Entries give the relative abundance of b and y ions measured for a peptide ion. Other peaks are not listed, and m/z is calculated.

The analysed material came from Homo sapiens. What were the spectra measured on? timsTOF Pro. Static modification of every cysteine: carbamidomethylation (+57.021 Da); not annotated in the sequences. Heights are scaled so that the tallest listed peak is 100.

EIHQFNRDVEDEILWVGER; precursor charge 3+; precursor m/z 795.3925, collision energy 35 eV
380.193 (100) b3
460.251 (50) y4
520.749 (39) b8 2+
634.805 (79) b10 2+
646.331 (15) y5
655.320 (21) b5
692.318 (50) b11 2+
756.839 (84) b12 2+
759.415 (98) y6
869.923 (100) b14 2+
872.499 (50) y7
1001.541 (37) y8
1002.992 (62) y16 2+
1012.497 (40) b16 2+
1116.568 (33) y9

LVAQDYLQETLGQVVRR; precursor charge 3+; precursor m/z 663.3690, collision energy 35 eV
464.788 (61) y8 2+
529.309 (74) y9 2+
593.339 (43) y10 2+
649.881 (40) y11 2+
731.412 (22) y12 2+
788.926 (47) y13 2+
827.521 (33) y7
852.955 (100) y14 2+
888.474 (58) y15 2+
931.488 (25) b8
938.008 (59) y16 2+

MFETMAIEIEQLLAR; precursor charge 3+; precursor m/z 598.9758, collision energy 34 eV
279.116 (32) b2
359.240 (19) y3
421.758 (35) y7 2+
472.324 (50) y4
509.206 (17) b4
600.383 (25) y5
640.247 (40) b5
711.284 (16) b6
729.425 (100) y6
824.368 (27) b7
842.509 (54) y7
971.552 (23) y8
1084.636 (31) y9

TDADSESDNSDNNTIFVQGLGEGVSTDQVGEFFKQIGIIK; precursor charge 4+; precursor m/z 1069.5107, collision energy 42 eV
403.146 (61) b4
490.178 (43) b5
543.386 (34) y5
619.221 (48) b6
821.280 (27) b8
861.975 (12) y15 2+
905.491 (100) y16 2+
935.322 (29) b9
955.025 (60) y17 2+
983.536 (54) y18 2+
1022.354 (55) b10
1048.057 (44) y19 2+
1076.568 (52) y20 2+
1133.110 (59) y21 2+
1137.381 (28) b11
1161.621 (31) y22 2+
1225.650 (25) y23 2+
1279.741 (10) y11
1348.718 (33) y25 2+
1466.515 (38) b14
1579.599 (41) b15

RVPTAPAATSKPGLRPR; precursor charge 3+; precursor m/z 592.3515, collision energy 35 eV
433.248 (63) b9 2+
506.307 (81) y9 2+
525.314 (56) b5
625.870 (47) y12 2+
693.404 (100) b7
695.431 (13) y6
711.912 (32) y14 2+
760.439 (23) y15 2+
764.441 (6) b8
809.973 (61) y16 2+
823.526 (36) y7
865.489 (44) b9
910.558 (44) y8
1082.643 (22) y10
1250.733 (38) y12

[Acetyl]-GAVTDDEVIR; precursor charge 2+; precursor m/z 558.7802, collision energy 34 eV
387.271 (63) y3
516.314 (44) y4
631.341 (84) y5
730.289 (44) b7
746.368 (100) y6
847.416 (92) y7
946.484 (64) y8

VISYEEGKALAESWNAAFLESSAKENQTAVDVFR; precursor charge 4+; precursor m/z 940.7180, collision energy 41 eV
300.192 (77) b3
689.348 (85) b13 2+
689.360 (83) y12 2+
706.388 (41) y6
776.392 (80) y14 2+
807.436 (55) y7
874.928 (58) b16 2+
897.455 (56) y16 2+
910.447 (89) b17 2+
970.989 (85) y17 2+
1042.026 (93) y19 2+
1090.578 (100) b10
1099.048 (86) y20 2+
1161.615 (78) b11
1235.604 (76) y22 2+
1291.642 (46) b24 2+
1377.690 (58) b13

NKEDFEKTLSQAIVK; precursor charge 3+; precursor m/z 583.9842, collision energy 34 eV
246.181 (59) y2
359.265 (33) y3
372.188 (43) b3
430.302 (33) y4
558.361 (29) y5
632.369 (49) y11 2+
645.393 (100) y6
696.344 (45) b12 2+
754.404 (37) y13 2+
758.477 (24) y7
763.326 (59) b6
859.525 (36) y8
891.421 (34) b7
987.620 (31) y9
992.468 (32) b8

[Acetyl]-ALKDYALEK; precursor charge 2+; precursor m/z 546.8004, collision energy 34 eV
276.155 (92) y2
355.234 (78) b3
389.239 (37) y3
470.261 (73) b4
623.340 (65) y5
633.324 (59) b5
704.361 (47) b6
738.367 (76) y6
817.445 (78) b7
866.462 (100) y7
979.546 (58) y8

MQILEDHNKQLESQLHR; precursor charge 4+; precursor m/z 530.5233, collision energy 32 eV
312.178 (72) y2
373.190 (52) b3
425.262 (58) y3
640.353 (51) y5
695.371 (100) y11 2+
752.884 (47) y12 2+
769.395 (64) y6
817.406 (63) y13 2+
873.948 (96) y14 2+
882.479 (41) y7
1010.538 (56) y8
1138.633 (10) y9
1252.676 (9) y10

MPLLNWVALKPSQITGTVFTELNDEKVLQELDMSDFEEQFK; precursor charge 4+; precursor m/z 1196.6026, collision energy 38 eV
294.181 (54) y2
342.185 (58) b3
422.240 (59) y3
455.269 (53) b4
551.282 (45) y4
759.327 (43) y12 2+
827.393 (77) y6
854.459 (46) b7
879.898 (100) y14 2+
926.013 (59) b17 2+
942.420 (53) y7
975.548 (76) b18 2+
1029.452 (17) y8
1038.580 (15) b9
1275.520 (31) y10
1417.657 (51) y23 2+

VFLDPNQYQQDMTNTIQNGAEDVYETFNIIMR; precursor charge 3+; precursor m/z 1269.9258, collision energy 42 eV
306.159 (93) y2
419.243 (100) y3
793.439 (27) y6
950.449 (64) y16 2+
1023.529 (33) y8
1230.580 (94) y21 2+

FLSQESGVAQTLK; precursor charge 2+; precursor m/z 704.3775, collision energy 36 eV
348.192 (39) b3
361.245 (45) y3
476.250 (44) b4
489.303 (36) y4
560.340 (65) y5
605.293 (48) b5
659.409 (17) y6
716.430 (100) y7
803.462 (40) y8
848.415 (42) b8
932.505 (13) y9
1060.563 (23) y10
1147.595 (12) y11
1148.558 (39) b11